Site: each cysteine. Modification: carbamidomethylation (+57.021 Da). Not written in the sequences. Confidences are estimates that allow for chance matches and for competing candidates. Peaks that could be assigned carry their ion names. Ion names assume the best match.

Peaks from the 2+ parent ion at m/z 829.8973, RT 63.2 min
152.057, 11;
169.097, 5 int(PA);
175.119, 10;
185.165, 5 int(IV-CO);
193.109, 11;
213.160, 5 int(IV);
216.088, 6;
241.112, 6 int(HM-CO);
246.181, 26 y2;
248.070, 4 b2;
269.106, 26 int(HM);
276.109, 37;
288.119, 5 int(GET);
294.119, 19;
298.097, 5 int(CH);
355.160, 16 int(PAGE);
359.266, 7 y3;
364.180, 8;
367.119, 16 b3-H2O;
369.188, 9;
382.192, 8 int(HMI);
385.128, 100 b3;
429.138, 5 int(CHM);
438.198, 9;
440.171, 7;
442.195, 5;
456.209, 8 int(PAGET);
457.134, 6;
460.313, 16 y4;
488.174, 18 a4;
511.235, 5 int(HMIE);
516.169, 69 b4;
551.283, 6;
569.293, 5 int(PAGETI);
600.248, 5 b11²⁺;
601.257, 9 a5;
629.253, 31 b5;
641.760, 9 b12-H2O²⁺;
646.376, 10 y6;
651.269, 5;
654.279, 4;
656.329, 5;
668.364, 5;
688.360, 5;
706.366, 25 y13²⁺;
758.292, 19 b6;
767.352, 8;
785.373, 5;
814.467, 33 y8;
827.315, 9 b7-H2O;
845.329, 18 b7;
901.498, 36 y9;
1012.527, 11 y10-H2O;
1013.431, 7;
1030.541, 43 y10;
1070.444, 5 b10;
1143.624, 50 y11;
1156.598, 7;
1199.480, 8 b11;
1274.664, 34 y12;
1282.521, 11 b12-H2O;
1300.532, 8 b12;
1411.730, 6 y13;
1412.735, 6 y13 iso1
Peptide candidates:
* SCHMIESPAGETIVK (firm)
Modifications: only the fixed ones
Formula: C69H115N19O24S2
Calculated mass: 1657.7804 Da
Precursor mass error: -0.2 ppm
Protein: Cytochrome c family protein (SPO0130, Q5LWT7)
Organism: Ruegeria pomeroyi
Observed mass: 1657.780 Da

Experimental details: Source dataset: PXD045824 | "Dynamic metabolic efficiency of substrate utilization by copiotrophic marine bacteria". Species listed for the study: Alteromonas macleodii and Ruegeria pomeroyi DSS-3. Cleavage enzyme: trypsin. MS instrument: Orbitrap Fusion.